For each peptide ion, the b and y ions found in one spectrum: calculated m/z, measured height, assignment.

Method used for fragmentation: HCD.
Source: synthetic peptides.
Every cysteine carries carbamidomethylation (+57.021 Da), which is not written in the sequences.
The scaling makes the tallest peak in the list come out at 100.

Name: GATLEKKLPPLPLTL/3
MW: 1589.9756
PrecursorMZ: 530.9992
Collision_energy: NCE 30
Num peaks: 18
129.066 6 b2
132.102 100 y1
230.114 24 b3
233.150 68 y2
343.198 7 b4
421.261 6 b8(2+)
443.286 6 y4
469.787 5 b9(2+)
472.240 8 b5
518.313 10 b10(2+)
574.856 71 b11(2+)
623.382 42 b12(2+)
679.924 67 b13(2+)
728.430 5 b7
730.448 33 b14(2+)
841.514 19 b8
938.567 4 b9
1148.704 10 b11

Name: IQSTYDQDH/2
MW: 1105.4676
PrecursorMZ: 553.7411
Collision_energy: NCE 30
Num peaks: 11
156.077 12 y1
242.150 41 b2
271.104 8 y2
329.182 5 b3
399.162 10 y3
497.199 4 y8(2+)
514.189 18 y4
677.253 16 y5
778.300 16 y6
865.332 100 y7
993.391 3 y8

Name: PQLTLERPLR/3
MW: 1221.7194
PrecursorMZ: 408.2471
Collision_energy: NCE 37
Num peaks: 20
175.119 100 y1
193.132 3 y3(2+)
226.119 44 b2
271.182 42 y4(2+)
288.203 5 y2
335.703 7 y5(2+)
339.203 5 b3
385.256 77 y3
392.245 17 y6(2+)
440.250 3 b4
442.769 47 y7(2+)
499.311 95 y8(2+)
524.811 2 b9(2+)
541.357 10 y4
563.341 84 y9(2+)
670.399 4 y5
783.484 5 y6
884.531 9 y7
935.531 2 b8
997.615 2 y8

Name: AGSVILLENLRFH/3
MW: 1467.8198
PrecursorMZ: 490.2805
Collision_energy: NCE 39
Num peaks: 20
129.066 32 b2
156.077 51 y1
216.098 31 b3
286.669 1 y4(2+)
303.145 22 y2
315.166 6 b4
343.690 6 y5(2+)
408.212 10 y6(2+)
428.250 1 b5
459.246 18 y3
464.754 28 y7(2+)
521.296 11 y8(2+)
572.330 19 y4
577.838 3 y9(2+)
627.372 3 y10(2+)
686.373 63 y5
815.416 100 y6
928.500 94 y7
1041.584 44 y8
1154.668 6 y9

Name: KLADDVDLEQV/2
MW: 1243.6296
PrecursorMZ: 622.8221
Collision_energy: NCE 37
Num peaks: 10
118.086 18 y1
242.186 4 b2
246.145 12 y2
313.223 8 b3
428.250 13 b4
543.277 25 b5
642.346 22 b6
757.373 100 b7
870.457 34 b8
999.499 10 b9